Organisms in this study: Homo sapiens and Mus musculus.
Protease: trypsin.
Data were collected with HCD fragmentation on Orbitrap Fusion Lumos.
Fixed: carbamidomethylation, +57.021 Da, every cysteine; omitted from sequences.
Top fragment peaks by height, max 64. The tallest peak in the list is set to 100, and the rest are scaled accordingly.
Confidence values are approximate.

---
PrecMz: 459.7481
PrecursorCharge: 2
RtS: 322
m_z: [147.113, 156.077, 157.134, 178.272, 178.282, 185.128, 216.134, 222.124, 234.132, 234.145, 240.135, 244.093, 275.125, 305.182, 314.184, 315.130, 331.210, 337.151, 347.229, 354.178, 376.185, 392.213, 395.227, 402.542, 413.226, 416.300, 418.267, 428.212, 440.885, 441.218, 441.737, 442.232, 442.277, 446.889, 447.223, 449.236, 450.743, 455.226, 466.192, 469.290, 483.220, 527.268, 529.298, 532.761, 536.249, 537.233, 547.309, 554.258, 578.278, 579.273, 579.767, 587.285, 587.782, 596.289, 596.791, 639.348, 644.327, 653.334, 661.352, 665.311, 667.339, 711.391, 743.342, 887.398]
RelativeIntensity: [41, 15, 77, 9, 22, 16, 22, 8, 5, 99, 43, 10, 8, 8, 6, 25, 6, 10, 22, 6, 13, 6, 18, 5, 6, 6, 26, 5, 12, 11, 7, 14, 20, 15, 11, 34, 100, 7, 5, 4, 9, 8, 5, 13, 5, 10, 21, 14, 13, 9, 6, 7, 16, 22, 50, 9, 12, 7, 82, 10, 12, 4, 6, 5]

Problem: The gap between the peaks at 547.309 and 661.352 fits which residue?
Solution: A residue mass of 114.043, that of asparagine (N), matches the observed gap of 114.043.

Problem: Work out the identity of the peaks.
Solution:
y1 +K 147.113
y2 +S 234.145
y3 +I 347.229
y4 +A 418.267
y5 +E 547.309
y6 +N 661.352
y7++ +K 395.227
y2-H2O 216.134
y5-H2O 529.298
y6-NH3 644.327
b2-H2O 240.135
b3-H2O 354.178
b4-H2O 483.220
b5-H2O 554.258
b6-H2O 667.339
precursor-H2O++ 450.743
int. NE 244.093
int. NEA 315.130
int. NEAI 428.212

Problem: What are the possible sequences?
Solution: {"EKNEAISK": "99%"}
Probable co-eluting peptide: ALQRQNSEGSASK (3+, m/z 459.24): b2 185.128, y3 305.182, y4 392.213, y5 449.236, b4 469.290, y6 578.278, y7 665.311, b6 711.391